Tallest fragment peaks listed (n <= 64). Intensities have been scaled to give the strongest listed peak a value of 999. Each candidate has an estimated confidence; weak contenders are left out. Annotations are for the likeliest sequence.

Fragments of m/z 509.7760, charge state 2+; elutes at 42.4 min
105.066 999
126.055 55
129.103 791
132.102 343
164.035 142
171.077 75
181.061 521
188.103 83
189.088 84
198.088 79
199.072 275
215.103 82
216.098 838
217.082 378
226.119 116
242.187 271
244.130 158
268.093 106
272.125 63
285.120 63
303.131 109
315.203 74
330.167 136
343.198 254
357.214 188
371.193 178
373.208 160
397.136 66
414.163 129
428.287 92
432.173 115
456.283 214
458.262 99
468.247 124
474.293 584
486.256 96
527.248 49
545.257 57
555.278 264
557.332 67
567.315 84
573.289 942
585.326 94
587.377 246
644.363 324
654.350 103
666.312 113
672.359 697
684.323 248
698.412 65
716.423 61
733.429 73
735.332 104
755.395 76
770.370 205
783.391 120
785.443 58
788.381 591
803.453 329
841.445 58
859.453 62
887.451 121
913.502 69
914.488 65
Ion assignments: 132.102 -> y1 +L; 474.293 -> y4 +KDV; 587.377 -> y5 +I; 716.423 -> y6 +E; 803.453 -> y7 +S; 216.098 -> b2 +SQ; 303.131 -> b3 +S; 432.173 -> b4 +E; 545.257 -> b5 +I; 788.381 -> b7 +KD; 887.451 -> b8 +V; 456.283 -> y4-H2O; 698.412 -> y6-H2O; 785.443 -> y7-H2O; 913.502 -> y8-H2O; 914.488 -> y8-NH3; 198.088 -> b2-H2O; 199.072 -> b2-NH3; 285.120 -> b3-H2O; 414.163 -> b4-H2O; 527.248 -> b5-H2O; 770.370 -> b7-H2O; 188.103 -> a2; 859.453 -> a8; 330.167 -> internal SEI; 343.198 -> internal KDV; 357.214 -> internal IKD; 458.262 -> internal SEIK; 486.256 -> internal EIKD
Rank 1: SQSEIKDVL - very high
Mods: none | Monoisotopic mass: 1017.5342 Da | Intensity explained: 41% | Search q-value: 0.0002 | Taxon: Homo sapiens | Residues the ladder does not order: S1-Q2, K6-D7

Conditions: The sample is from Homo sapiens. Protease: none. Recorded on Orbitrap Fusion.